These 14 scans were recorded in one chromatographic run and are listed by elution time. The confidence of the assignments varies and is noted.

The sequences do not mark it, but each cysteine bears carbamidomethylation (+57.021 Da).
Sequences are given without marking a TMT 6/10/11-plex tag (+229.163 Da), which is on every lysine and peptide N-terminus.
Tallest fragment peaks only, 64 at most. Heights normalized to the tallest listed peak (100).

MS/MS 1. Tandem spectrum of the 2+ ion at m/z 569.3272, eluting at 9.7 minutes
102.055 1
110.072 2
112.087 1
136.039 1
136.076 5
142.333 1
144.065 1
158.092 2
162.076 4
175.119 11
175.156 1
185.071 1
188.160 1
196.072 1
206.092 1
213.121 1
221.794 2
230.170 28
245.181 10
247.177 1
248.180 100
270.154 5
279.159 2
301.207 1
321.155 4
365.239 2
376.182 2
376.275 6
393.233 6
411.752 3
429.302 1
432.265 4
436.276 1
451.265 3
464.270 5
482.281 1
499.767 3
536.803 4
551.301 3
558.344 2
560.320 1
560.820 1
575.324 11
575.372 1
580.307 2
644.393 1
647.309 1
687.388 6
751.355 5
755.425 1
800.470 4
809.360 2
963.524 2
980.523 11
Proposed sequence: unassigned

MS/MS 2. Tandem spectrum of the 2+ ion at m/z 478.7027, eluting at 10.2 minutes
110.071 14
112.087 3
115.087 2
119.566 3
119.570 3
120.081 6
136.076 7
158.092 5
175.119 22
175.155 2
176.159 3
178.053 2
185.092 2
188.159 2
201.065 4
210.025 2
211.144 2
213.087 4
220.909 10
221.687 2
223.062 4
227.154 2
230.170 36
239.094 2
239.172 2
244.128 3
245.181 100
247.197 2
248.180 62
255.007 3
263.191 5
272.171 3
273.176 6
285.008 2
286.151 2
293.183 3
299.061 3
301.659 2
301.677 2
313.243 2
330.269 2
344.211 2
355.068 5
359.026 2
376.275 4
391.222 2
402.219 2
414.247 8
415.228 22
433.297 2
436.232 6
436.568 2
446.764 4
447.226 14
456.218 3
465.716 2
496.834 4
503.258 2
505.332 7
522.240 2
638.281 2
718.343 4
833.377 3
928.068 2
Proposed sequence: unassigned

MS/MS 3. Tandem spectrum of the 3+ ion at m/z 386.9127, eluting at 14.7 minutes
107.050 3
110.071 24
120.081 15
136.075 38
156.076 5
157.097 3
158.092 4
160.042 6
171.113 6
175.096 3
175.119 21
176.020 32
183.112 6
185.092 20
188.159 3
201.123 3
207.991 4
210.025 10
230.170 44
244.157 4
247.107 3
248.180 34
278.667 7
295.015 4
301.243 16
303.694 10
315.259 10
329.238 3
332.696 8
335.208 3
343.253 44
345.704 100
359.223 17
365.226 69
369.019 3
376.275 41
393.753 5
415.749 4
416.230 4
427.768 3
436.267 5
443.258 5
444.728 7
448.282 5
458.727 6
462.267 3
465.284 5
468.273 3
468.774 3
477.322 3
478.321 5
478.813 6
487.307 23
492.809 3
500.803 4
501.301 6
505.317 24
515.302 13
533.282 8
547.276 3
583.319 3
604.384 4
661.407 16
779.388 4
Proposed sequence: unassigned

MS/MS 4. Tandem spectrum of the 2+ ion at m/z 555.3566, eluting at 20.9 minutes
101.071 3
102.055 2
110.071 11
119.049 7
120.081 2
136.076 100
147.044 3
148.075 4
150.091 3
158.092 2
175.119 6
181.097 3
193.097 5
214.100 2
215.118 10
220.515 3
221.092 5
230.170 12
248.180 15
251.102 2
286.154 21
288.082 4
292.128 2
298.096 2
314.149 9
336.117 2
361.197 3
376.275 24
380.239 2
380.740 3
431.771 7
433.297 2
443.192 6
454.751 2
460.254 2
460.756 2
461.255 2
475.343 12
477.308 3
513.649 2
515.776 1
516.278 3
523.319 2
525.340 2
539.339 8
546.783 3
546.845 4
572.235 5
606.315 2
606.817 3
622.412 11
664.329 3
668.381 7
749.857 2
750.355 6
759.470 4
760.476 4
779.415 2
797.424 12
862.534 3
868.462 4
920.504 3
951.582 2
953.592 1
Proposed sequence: none found

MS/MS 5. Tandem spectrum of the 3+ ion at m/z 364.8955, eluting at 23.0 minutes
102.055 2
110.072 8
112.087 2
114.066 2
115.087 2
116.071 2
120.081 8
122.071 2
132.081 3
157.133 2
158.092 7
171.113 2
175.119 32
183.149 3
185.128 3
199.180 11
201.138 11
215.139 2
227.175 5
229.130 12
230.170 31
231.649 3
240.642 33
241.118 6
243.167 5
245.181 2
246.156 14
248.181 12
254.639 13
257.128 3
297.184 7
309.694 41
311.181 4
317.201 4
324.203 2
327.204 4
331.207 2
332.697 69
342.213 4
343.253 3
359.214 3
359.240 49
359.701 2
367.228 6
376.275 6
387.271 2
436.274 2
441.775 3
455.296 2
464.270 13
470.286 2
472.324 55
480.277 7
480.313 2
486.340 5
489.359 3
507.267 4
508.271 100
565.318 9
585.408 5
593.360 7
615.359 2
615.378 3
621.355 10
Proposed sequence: YVEILAR
Certainty: low, 45%
Could also be: none
Labelled peaks:
y4: 472.324
y3: 359.240
y1: 175.119
whole tag: 230.170
y2: 246.156
y2-NH3: 229.130
y1-NH3: 158.092
y3-NH3: 342.213
precursor-NH3³⁺: 359.214
y4-NH3: 455.296
R-NH3 immonium: 112.087
E immonium: 102.055

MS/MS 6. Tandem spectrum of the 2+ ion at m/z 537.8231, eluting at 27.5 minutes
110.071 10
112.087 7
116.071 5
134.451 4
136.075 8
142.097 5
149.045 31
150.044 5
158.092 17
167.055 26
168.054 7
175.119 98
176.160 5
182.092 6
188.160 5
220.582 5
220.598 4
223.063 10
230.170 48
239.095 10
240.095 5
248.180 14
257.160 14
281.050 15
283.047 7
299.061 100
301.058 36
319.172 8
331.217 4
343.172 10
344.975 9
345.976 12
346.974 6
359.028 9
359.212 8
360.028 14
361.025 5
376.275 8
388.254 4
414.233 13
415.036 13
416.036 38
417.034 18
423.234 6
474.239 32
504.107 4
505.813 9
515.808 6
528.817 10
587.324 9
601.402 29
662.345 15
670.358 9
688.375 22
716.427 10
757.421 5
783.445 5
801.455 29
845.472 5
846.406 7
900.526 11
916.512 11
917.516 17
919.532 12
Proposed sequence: EDITLVR
Certainty: high, 90%
Could also be: none
PTMs: only the fixed ones
Organism: Oceanidesulfovibrio marinus
Labelled peaks:
y1: 175.119
whole tag: 230.170
b2: 474.239
b5: 801.455
y5: 601.402
b4: 688.375
y1-NH3: 158.092
y2-NH3: 257.160
b6: 900.526
precursor-H2O²⁺: 528.817
y6: 716.427
b3: 587.324
b4-H2O: 670.358
b1: 359.212
R-NH3 immonium: 112.087
b5-H2O: 783.445
a1: 331.217

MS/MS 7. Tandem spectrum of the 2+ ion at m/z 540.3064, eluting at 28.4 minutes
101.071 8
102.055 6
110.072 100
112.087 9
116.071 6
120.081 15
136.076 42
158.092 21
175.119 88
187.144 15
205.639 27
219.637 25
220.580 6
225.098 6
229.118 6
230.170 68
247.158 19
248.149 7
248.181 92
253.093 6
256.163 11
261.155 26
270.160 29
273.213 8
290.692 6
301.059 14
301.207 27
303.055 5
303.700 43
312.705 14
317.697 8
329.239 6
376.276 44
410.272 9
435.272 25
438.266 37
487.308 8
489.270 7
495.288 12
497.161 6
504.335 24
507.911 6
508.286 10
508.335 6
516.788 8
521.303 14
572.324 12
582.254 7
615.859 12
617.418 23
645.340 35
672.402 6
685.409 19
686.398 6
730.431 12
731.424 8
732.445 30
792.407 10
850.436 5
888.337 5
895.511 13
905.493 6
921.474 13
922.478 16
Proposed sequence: AGATDFLR
Certainty: very low, 35%
Could also be: none
Labelled peaks:
y1: 175.119
whole tag: 230.170
b5: 645.340
b1: 301.207
y3: 435.272
y1-NH3: 158.092
F immonium: 120.081
b6: 792.407
R-NH3 immonium: 112.087
a1: 273.213
b7: 905.493

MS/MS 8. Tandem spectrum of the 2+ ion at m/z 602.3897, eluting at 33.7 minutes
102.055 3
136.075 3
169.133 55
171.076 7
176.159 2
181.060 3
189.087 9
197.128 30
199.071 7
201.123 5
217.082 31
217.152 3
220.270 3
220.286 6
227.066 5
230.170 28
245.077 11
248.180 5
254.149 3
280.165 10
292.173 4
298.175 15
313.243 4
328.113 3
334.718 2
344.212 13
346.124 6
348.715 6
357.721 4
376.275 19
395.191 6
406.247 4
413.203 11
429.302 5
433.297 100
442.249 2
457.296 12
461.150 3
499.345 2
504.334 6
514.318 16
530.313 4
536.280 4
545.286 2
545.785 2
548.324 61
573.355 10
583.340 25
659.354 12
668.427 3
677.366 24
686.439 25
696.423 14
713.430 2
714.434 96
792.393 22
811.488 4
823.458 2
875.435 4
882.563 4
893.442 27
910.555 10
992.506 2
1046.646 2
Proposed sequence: no confident match
Seems to contain ions of: NIGSLPVTDEDGK [z=3] - y1 376.275, y2 433.297, b2 457.296, b3 514.318, y3 548.324, y4 677.366, b5 714.434, y5 792.393, b6 811.488, y6 893.442, b7 910.555, y7 992.506

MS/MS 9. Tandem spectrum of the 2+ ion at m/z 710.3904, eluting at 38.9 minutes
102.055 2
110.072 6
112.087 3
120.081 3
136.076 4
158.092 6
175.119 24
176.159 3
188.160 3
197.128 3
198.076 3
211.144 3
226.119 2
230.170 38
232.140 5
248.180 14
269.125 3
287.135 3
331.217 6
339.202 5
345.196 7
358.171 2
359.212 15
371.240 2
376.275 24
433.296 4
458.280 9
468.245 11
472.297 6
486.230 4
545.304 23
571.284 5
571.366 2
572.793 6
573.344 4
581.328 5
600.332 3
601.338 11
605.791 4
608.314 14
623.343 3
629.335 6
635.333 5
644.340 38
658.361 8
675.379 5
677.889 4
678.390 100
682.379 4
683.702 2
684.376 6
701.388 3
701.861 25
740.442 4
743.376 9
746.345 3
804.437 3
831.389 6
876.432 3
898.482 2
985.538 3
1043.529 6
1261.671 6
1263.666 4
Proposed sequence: DLIGVEELM[Oxidation]R
Certainty: low, 45%
Could also be: none
Labelled peaks:
precursor-CH4SO²⁺: 678.390
whole tag: 230.170
y1: 175.119
b2: 458.280
b1: 345.196
y1-NH3: 158.092
b7: 985.538
R-NH3 immonium: 112.087
precursor-H2O²⁺: 701.388
E immonium: 102.055
y3-CH4SO: 371.240
b3: 571.366

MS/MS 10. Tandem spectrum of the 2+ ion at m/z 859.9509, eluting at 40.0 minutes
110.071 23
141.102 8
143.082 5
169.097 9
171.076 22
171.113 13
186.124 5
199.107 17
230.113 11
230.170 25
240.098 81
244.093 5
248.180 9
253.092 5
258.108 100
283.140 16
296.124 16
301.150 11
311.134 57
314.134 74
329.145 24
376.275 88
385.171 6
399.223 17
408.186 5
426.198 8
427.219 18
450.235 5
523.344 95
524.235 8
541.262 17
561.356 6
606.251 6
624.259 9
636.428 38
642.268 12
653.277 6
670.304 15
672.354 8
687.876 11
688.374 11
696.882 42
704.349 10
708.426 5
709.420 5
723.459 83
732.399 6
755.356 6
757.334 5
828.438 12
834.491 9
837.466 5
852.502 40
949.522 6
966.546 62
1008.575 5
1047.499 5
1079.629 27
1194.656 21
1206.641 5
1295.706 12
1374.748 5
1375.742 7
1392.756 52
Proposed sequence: unassigned

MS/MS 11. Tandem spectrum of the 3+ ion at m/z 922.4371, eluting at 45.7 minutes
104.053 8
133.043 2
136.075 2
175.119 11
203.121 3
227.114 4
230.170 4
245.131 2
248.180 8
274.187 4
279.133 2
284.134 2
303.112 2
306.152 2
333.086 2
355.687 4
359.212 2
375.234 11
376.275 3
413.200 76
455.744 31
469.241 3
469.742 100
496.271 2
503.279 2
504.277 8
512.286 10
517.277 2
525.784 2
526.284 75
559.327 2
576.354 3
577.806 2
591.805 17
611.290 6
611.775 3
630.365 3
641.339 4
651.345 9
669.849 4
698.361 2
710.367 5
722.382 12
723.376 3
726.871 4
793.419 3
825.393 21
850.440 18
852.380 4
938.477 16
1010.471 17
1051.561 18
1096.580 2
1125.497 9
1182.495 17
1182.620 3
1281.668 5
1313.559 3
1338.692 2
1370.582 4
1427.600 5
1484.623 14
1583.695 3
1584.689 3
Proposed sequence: unknown

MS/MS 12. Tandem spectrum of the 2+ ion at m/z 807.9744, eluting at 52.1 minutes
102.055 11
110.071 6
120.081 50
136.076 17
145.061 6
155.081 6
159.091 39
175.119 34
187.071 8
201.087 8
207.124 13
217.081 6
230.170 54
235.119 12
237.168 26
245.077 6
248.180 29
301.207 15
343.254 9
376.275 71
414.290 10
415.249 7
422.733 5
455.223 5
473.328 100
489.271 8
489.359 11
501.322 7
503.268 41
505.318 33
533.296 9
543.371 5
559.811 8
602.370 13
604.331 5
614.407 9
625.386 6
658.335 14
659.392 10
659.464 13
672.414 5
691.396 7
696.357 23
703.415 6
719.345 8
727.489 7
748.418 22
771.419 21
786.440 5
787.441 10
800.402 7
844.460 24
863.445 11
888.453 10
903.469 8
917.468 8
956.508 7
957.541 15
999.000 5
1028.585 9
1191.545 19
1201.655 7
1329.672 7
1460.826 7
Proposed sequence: ALSLLGATLANADR
Certainty: moderate, 70%
Could also be: none
Labelled peaks:
a3: 473.328
whole tag: 230.170
y1: 175.119
b1: 301.207
b2: 414.290
y9: 888.453
b4: 614.407
b3: 501.322
b5: 727.489
y12: 1201.655

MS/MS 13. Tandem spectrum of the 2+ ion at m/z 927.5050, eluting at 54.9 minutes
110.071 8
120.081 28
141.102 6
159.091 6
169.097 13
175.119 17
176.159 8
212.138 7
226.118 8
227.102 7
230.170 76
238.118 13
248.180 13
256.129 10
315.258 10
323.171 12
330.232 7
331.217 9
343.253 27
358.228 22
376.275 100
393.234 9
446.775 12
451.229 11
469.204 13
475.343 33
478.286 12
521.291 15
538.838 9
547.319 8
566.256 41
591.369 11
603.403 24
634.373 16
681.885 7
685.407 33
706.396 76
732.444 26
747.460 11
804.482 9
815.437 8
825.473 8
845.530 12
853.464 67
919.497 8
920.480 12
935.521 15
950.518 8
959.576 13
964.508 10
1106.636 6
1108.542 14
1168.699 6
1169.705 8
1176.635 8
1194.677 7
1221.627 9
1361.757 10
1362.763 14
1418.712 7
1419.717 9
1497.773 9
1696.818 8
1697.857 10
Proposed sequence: unidentified
Seems to contain ions of: TFIDFPPQQDPASFNLEQVK [z=3] - y1 376.275, y2 475.343, b2 478.286, b3 591.369, y3 603.403, b4 706.396, y4 732.444, y5 845.530, b5 853.464, b6 950.518, y6 959.576, y7 1106.636, y10 1361.757, b10 1418.712

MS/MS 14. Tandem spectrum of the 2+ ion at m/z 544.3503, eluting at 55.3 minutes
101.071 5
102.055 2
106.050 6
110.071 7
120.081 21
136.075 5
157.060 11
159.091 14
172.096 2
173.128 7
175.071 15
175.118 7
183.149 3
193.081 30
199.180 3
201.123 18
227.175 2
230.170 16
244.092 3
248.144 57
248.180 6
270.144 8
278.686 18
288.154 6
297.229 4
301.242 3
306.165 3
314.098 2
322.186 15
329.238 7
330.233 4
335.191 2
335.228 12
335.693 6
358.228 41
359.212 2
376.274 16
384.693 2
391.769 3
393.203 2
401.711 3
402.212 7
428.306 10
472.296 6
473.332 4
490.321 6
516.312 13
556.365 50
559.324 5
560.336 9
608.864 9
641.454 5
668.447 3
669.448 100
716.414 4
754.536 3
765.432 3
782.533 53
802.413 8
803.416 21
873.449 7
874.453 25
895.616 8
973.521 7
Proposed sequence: VVQLILSS
Certainty: very high, 98%
Could also be: none
PTMs: only the fixed ones
Organism: Oceanidesulfovibrio marinus
Labelled peaks:
b4: 669.448
b5: 782.533
b3: 556.365
y2: 193.081
whole tag: 230.170
y2-H2O: 175.071
b2: 428.306
b6: 895.616
b1: 329.238
y1: 106.050
y3-H2O: 288.154
a4: 641.454
Q immonium: 101.071
a5: 754.536
y3: 306.165
a1: 301.242

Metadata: organism=Oceanidesulfovibrio marinus. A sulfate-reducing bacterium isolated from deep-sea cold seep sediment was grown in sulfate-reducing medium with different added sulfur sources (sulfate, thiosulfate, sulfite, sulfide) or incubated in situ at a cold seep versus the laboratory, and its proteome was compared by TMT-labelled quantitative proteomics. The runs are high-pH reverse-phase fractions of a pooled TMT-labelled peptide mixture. Proteolysis: trypsin. Instrument = Q Exactive Plus; fragmentation = HCD.